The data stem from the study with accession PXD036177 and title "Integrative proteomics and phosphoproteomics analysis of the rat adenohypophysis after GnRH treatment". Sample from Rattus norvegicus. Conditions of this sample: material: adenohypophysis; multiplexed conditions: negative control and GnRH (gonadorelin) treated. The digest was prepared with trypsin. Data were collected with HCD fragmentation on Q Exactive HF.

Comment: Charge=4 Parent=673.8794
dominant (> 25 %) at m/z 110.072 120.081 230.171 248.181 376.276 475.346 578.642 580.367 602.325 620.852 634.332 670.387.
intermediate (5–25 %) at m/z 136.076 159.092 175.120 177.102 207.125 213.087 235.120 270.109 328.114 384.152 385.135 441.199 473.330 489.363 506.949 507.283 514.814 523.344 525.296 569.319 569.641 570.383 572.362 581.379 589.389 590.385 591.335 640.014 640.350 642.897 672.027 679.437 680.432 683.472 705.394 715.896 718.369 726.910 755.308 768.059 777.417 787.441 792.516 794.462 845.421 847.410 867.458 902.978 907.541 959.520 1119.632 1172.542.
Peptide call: [TMT6plex]-DK[TMT6plex]GPATPDVPHPDDLVGFK[TMT6plex]
Assignment confidence: almost certain, 99%
Other candidates: none
Calculated monoisotopic mass: 2691.4841 Da; Intensity explained: 45%; Backbone bonds with an ion: 10 of 18; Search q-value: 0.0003; Order not fixed by the main ion series: D1-T6, P7-D8, P10-H11, P12-D13
Annotation: 376.276 [y1] | 523.344 [y2] | 580.367 [y3] | 679.437 [y4] | 792.516 [y5] | 907.541 [y6] | 1119.632 [y8] | 726.910 [y11^2] | 514.814 [b6^2] | 620.852 [b8^2] | 670.387 [b9^2] | 787.441 [b11^2] | 525.296 [b11^3] | 634.332 [b14^3] | 672.027 [b15^3] | 328.114 [int PDD] | 441.199 [int PDDL] | 110.072 [imm(H)] | 120.081 [imm(F)] | 230.171 [whole tag]